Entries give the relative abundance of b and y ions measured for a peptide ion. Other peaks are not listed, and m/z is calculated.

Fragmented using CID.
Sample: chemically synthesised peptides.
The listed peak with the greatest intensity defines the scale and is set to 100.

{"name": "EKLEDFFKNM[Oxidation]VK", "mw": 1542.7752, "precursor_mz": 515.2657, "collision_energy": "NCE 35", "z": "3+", "mz": [465.249, 635.354, 391.715, 643.826, 393.217, 587.284, 576.290, 615.298, 782.423, 318.181, 500.271, 522.763, 699.342, 707.874, 649.808, 455.221, 246.181, 762.367, 147.113, 507.260, 197.112, 258.145, 371.229, 909.435], "intensity": [100, 48, 35, 25, 24, 24, 21, 19, 18, 14, 14, 10, 10, 8, 6, 5, 4, 4, 3, 3, 2, 2, 2, 2], "label": ["y7++", "y5", "y6++", "y10++", "y3", "y9++", "b9++", "b5", "y6", "y5++", "b4", "y8++", "b11++", "y11++", "b10++", "b7++", "y2", "b6", "y1", "y4", "y3++", "b2", "b3", "b7"]}

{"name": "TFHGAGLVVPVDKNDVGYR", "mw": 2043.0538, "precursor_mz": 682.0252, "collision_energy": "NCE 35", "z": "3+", "mz": [829.947, 581.796, 898.476, 882.483, 494.272, 1162.585, 775.902, 783.415, 801.436, 631.330, 723.342, 765.917, 386.182, 426.222, 966.464, 514.241, 851.437, 483.736, 571.262, 609.299, 661.367, 395.204, 443.204, 597.319, 718.388, 737.407, 853.947, 1065.532, 1193.631], "intensity": [100, 55, 42, 32, 29, 26, 21, 21, 18, 16, 16, 16, 13, 13, 11, 8, 8, 5, 5, 5, 5, 3, 3, 3, 3, 3, 3, 3, 3], "label": ["y16++", "y10++", "y17++", "b9", "y4", "y10", "b15++", "b8", "y15++", "y11++", "y6", "y14++", "b3", "y7++", "y8", "b5", "y7", "y8++", "b6", "y5", "b13++", "y3", "b4", "b12++", "b14++", "y13++", "b17++", "y9", "b12"]}

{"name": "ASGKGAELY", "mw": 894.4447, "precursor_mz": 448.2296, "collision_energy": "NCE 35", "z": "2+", "mz": [714.378, 182.081, 601.294, 295.165, 737.383, 357.693, 344.193, 472.251, 424.208, 159.076, 412.711, 680.361, 340.684, 824.415, 201.111, 552.266], "intensity": [100, 79, 26, 18, 16, 10, 7, 6, 5, 4, 4, 3, 2, 2, 1, 1], "label": ["b8", "y1", "b7", "y2", "y7", "b8++", "b4", "b6", "y3", "b2", "y8++", "y6", "y6++", "y8", "b5++", "y5"]}

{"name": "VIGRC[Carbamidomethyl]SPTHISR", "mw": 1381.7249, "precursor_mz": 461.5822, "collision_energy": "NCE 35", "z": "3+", "mz": [586.313, 426.282, 375.235, 642.336, 512.294, 504.756, 256.651, 262.151, 613.342, 175.119, 436.226, 213.160, 399.217, 673.345, 871.445, 561.298, 337.176, 355.701, 270.181, 479.232, 604.814, 710.394, 307.174, 385.703, 557.283], "intensity": [100, 72, 27, 19, 18, 13, 11, 10, 10, 8, 8, 7, 7, 7, 7, 6, 4, 4, 3, 3, 3, 3, 2, 2, 2], "label": ["b5", "b4", "y3", "y11++", "y4", "b9++", "y4++", "y2", "y5", "y1", "b8++", "b2", "y7++", "b6", "b8", "b10++", "b6++", "y6++", "b3", "y8++", "b11++", "y6", "y5++", "b7++", "y9++"]}